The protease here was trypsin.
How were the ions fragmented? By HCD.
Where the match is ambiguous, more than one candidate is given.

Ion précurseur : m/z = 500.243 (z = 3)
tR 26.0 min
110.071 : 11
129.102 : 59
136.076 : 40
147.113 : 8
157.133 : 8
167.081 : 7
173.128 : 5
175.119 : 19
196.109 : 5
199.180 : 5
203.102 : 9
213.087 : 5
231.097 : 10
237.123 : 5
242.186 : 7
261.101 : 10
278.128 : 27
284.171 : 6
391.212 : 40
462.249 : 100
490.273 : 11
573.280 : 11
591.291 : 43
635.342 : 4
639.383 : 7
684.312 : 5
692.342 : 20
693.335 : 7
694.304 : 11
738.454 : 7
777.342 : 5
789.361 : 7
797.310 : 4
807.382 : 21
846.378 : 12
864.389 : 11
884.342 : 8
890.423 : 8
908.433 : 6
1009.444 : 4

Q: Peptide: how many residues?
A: 13 residues in total.

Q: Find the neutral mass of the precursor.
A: 1497.707 Da, i.e. (m/z − 1.00728) × 3.

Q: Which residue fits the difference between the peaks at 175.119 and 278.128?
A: Difference 103.009, in line with cysteine (C) (residue mass 103.009).

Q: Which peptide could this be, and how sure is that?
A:
#1 IKETYGDTEAICR (98%)

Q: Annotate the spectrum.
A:
- 175.119: y(1)
- 278.128: y(2)
- 391.212: y(3)
- 196.109: y(3) 2+
- 462.249: y(4)
- 591.291: y(5)
- 692.342: y(6)
- 864.389: y(8)
- 242.186: b(2)
- 635.342: b(5)
- 807.382: b(7)
- 908.433: b(8)
- 261.101: y(2)-NH3
- 573.280: y(5)-H2O
- 789.361: y(7)-H2O
- 846.378: y(8)-H2O
- 1009.444: y(9)-H2O
- 684.312: y(12)-H2O 2+
- 890.423: b(8)-H2O
- 203.102: int. ET-CO
- 213.087: int. ET-H2O
- 231.097: int. ET
- 136.076: immonium Y

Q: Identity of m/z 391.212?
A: For m/z 391.212, the assignment is y(3): the last 3 residues (ICR), charge 1+.

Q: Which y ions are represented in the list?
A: y1, y2, y3, y4, y5, y6 and y8.

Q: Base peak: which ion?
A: m/z 462.249: y(4), the last 4 residues (AICR), charge 1+.